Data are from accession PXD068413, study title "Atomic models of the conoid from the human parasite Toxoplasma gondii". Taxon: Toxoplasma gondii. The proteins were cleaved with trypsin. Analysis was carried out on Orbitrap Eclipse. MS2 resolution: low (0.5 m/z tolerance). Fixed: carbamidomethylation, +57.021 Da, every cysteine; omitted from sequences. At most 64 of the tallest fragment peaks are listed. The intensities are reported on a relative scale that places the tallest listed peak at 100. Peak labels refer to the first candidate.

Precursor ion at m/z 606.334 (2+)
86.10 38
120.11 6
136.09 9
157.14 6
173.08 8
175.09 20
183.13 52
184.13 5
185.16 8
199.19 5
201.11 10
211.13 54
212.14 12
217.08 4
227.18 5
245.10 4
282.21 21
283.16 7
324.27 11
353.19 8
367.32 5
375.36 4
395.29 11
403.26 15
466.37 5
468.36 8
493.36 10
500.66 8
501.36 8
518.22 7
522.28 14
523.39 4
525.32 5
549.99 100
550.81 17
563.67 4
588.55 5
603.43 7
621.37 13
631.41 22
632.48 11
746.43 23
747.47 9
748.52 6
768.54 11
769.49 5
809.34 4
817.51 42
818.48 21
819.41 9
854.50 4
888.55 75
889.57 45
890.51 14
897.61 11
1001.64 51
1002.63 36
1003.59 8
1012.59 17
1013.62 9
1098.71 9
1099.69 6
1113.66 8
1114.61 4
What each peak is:
- y(1), 175.09
- y(3), 403.26
- y(4), 518.22
- y(5), 631.41
- y(6), 746.43
- y(7), 817.51
- y(8), 888.55
- y(9), 1001.64
- y(10), 1098.71
- y(10)++, 549.99
- b(2), 211.13
- b(3), 324.27
- b(4), 395.29
- b(5), 466.37
- b(8), 809.34
- y(1)-H2O, 157.14
- a(2), 183.13
- a(4), 367.32
- y(5) M+1, 632.48
- y(6) M+1, 747.47
- y(7) M+1, 818.48
- y(8) M+1, 889.57
- y(9) M+1, 1002.63
- y(10) M+1, 1099.69
Potential peptides:
1) LPLAADLDLDR | 99%
PTMs: none | Molecular formula: C53H90N14O18 | Bonds covered: 9 of 10 | Taxon: Toxoplasma gondii | Precursor neutral mass: 1210.653 Da